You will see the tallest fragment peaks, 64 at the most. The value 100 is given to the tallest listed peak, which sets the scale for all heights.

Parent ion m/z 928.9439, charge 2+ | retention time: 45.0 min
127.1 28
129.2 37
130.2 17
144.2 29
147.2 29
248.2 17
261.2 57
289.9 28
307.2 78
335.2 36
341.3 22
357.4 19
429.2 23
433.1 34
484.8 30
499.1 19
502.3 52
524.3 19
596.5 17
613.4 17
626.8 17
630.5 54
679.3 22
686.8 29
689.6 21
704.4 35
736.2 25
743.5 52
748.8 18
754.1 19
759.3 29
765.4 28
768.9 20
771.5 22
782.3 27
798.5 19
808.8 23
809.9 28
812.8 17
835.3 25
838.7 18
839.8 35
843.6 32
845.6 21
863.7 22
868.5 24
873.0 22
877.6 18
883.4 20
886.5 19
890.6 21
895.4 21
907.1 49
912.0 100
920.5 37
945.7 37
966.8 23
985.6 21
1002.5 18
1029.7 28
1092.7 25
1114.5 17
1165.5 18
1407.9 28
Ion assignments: a2 at 307.2, y2 at 261.2, y5 at 630.5, y6 at 743.5, y4 at 502.3, y8 at 945.7, y1-H2O at 129.2, b2 at 335.2, y12(2+) at 704.4, b3-NH3 at 433.1, y14(2+) at 843.6, y1 at 147.2, a1 at 144.2, y12 at 1407.9, b6 at 765.4, y9 at 1092.7, b7-NH3 at 895.4, y3-NH3 at 357.4, y5-NH3 at 613.4, b9 at 1114.5
Best hit: (+57.02)-NYDSNNFSDLKQINK, probability 80%

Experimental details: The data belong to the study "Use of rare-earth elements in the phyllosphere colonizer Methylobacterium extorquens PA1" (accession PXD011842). The sample derives from Methylorubrum extorquens PA1. Experimental condition: strain: PA1; material: bacterial cells. The digest was prepared with trypsin. The mass spectrometer used was Orbitrap Fusion, with HCD as the fragmentation method. Fragment tolerance: 0.5 m/z.